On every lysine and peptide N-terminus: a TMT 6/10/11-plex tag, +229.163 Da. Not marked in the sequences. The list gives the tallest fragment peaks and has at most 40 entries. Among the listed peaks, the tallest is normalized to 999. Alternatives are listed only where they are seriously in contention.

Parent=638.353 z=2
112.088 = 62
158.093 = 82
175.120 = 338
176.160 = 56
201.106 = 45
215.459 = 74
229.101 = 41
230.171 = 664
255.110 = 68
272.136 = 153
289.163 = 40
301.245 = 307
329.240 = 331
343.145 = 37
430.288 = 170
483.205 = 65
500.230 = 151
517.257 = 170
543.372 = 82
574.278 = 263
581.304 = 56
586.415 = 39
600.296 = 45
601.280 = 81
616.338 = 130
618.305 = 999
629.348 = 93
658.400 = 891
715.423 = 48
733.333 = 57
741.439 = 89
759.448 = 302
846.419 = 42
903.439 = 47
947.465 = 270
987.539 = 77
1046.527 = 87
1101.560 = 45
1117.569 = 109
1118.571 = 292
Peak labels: 175.120 = y1 +R, 289.163 = y2 +N, 517.257 = y4 +PM, 618.305 = y5 +T, 733.333 = y6 +D, 846.419 = y7 +L, 947.465 = y8 +T, 329.240 = b1 +V, 430.288 = b2 +T, 543.372 = b3 +L, 658.400 = b4 +D, 759.448 = b5 +T, 987.539 = b7 +PM, 158.093 = y1-NH3, 272.136 = y2-NH3, 500.230 = y4-NH3, 600.296 = y5-H2O, 601.280 = y5-NH3, 741.439 = b5-H2O, 301.245 = a1, 629.348 = parent-H2O++, 201.106 = internal-PM-CO, 229.101 = internal-PM, 343.145 = internal-PMN, 112.088 = Imm-R-NH3, 230.171 = cleaved tag
Best match: VTLDTPMNR
P(correct): 99%
Calculated monoisotopic mass: 1274.6856 Da | Matched intensity: 80% | Bonds covered: 7 of 8 | Protein match: Dihydropteridine reductase (QDPR, P09417) | Location: 183-191 | Species: Homo sapiens | Specificity: one end was not made by the enzyme

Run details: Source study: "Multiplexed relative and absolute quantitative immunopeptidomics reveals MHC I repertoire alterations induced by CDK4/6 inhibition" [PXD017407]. organism=Homo sapiens. Recorded for this sample: strain: SK-MEL-28; material: cultured cells; extract: MHC class I immunoprecipitated peptides. Enzyme used for proteolysis: trypsin. Setup: Q Exactive HF, HCD.